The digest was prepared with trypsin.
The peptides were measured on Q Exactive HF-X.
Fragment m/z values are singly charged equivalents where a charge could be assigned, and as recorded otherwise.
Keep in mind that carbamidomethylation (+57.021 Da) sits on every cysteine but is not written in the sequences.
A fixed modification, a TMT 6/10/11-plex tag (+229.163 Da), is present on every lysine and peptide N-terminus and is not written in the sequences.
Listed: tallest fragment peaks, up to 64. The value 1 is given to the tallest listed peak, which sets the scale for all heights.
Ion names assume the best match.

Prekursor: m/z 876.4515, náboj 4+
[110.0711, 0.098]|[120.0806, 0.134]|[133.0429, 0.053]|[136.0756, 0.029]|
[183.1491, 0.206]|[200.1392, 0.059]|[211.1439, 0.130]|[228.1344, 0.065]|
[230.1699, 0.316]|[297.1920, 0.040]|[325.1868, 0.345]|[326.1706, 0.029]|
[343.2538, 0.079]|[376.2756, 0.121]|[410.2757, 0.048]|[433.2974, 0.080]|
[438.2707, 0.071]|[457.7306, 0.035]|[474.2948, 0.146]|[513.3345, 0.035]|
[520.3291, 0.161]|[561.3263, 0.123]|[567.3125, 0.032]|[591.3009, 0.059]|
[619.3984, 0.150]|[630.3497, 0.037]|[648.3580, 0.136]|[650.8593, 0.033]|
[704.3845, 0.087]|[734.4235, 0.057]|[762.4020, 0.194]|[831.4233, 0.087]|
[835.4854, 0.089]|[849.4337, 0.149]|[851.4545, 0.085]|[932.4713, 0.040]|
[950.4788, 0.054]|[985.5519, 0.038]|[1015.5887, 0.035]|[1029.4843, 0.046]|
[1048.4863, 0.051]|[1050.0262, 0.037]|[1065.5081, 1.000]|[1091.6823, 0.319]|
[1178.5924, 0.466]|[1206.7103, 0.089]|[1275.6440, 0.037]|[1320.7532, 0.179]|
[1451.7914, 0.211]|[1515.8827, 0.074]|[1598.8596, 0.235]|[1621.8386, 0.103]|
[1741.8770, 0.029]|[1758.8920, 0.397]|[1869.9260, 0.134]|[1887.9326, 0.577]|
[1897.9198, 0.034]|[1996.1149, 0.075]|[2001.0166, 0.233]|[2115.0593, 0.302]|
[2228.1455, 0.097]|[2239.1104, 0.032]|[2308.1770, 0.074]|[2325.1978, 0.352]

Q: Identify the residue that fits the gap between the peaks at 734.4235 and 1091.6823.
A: The difference is 357.2588, which corresponds to lysine (K) with a TMT 6/10/11-plex tag, residue mass 357.2579.

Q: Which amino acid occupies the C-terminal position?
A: Lysine, symbol K.

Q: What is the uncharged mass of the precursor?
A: 3501.777 Da, from (m/z − 1.00728) × 4.

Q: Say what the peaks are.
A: {"376.2756": "y1 +K", "433.2974": "y2 +G", "520.3291": "y3 +S", "619.3984": "y4 +V", "734.4235": "y5 +D", "1091.6823": "y6 +K", "1206.7103": "y7 +D", "1320.7532": "y8 +N", "1451.7914": "y9 +M", "1598.8596": "y10 +F", "1758.8920": "y11 +C", "1887.9326": "y12 +E", "2001.0166": "y13 +I", "2115.0593": "y14 +N", "2228.1455": "y15 +L", "2325.1978": "y16 +P", "343.2538": "b1 +L", "474.2948": "b2 +M", "561.3263": "b3 +S", "648.3580": "b4 +S", "762.4020": "b5 +N", "849.4337": "b6 +S", "950.4788": "b7 +T", "1065.5081": "b8 +D", "1178.5924": "b9 +L", "1275.6440": "b10 +P", "1741.8770": "y11-NH3", "1869.9260": "y12-H2O", "2308.1770": "y16-NH3", "630.3497": "b4-H2O", "831.4233": "b6-H2O", "932.4713": "b7-H2O", "1048.4863": "b8-NH3", "183.1491": "int LP-CO", "200.1392": "int LN-CO", "211.1439": "int LP", "228.1344": "int LN", "325.1868": "int PLN", "326.1706": "int DLP", "438.2707": "int LPLN", "567.3125": "int PLNIE", "120.0806": "immonium F", "133.0429": "immonium C(cam)", "230.1699": "whole tag"}

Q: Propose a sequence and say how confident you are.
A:
* LMSSNSTDLPLNIECFMNDKDVSGK, firm, 99%

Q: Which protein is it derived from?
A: Heat shock protein 105 kDa (HSPH1, Q92598), residues 276 to 300.

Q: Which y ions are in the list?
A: y1, y2, y3, y4, y5, y6, y7, y8, y9, y10, y11, y12, y13, y14, y15 and y16.